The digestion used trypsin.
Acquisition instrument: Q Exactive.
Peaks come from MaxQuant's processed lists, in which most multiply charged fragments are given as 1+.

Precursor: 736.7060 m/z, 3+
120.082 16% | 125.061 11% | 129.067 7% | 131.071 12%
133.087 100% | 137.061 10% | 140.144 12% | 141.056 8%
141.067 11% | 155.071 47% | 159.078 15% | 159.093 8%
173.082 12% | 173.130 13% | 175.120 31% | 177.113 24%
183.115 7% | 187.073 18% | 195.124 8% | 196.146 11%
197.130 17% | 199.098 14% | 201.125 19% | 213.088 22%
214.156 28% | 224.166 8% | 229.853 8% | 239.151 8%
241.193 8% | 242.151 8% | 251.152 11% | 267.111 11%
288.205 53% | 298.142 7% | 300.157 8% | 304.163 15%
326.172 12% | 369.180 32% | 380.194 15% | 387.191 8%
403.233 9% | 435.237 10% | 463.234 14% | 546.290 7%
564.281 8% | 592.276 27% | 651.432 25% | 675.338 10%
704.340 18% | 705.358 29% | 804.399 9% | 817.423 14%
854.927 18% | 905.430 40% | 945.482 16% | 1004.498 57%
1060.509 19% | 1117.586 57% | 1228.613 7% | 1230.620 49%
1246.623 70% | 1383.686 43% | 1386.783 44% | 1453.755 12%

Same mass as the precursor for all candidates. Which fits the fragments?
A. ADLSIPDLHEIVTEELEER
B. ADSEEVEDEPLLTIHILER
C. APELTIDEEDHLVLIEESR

The answer is ADLSIPDLHEIVTEELEER, option A. b and y ions with a match: 13 for A, 3 for B and 2 for C.

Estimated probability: 0.99
Assignments:
- 159.08: a2
- 175.12: y1
- 187.07: b2
- 300.16: b3
- 304.16: y2
- 326.17: internal IPD
- 369.18: b4-18
- 380.19: internal LHE
- 387.19: b4
- 463.23: internal PDLH
- 546.29: y4
- 592.28: internal PDLHE
- 675.34: y5
- 705.36: internal PDLHEI
- 854.93: y14^2+
- 905.43: y7
- 1004.50: y8
- 1117.59: y9
- 1228.61: y10-18
- 1246.62: y10
- 1383.69: y11